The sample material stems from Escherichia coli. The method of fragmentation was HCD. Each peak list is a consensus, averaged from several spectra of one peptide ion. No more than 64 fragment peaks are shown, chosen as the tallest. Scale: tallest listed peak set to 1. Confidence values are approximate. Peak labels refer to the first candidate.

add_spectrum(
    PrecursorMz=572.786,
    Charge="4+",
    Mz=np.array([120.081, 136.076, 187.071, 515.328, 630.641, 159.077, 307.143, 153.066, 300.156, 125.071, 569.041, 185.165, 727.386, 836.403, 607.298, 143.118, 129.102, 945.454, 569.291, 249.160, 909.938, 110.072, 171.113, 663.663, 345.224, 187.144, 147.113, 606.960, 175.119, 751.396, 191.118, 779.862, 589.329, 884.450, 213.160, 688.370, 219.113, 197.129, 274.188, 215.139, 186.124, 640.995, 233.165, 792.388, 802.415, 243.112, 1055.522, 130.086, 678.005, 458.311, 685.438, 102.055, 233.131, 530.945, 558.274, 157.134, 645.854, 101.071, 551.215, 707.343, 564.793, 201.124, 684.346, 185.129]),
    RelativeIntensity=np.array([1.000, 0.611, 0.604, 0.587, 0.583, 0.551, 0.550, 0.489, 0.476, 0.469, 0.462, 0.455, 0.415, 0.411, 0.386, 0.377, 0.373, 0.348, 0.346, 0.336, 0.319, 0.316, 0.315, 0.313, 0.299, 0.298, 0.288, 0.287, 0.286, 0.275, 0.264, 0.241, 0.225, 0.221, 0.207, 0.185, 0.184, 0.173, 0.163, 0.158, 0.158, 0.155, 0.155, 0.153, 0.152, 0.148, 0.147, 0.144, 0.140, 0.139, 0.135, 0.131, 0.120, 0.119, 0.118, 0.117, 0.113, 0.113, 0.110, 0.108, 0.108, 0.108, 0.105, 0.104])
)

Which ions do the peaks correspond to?
101.071: immonium Q | 102.055: immonium E | 110.072: immonium H | 120.081: immonium F | 129.102: y1-H2O | 130.086: y1-NH3 | 147.113: y1 | 159.077: a2 | 187.071: b2 | 300.156: b3 | 307.143: y2 | 551.215: y4 | 606.960: y14+++ | 607.298: y14+++ 13C | 630.641: y15+++ | 663.663: y16+++ | 779.862: y12++ | 836.403: y13++ | 909.938: y14++ | 945.454: y15++

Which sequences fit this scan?
1) DALVAFLEQHKEKLDEDC(+57.02)K (99%)

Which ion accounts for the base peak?
You are looking at immonium F at m/z 120.081, which corresponds to the immonium ion of phenylalanine.

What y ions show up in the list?
y1, y2, y4, y12, y13, y14, y15 and y16.

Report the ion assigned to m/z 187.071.
m/z 187.071: b2, the first 2 residues (DA), charge 1+.

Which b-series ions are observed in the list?
b2 and b3.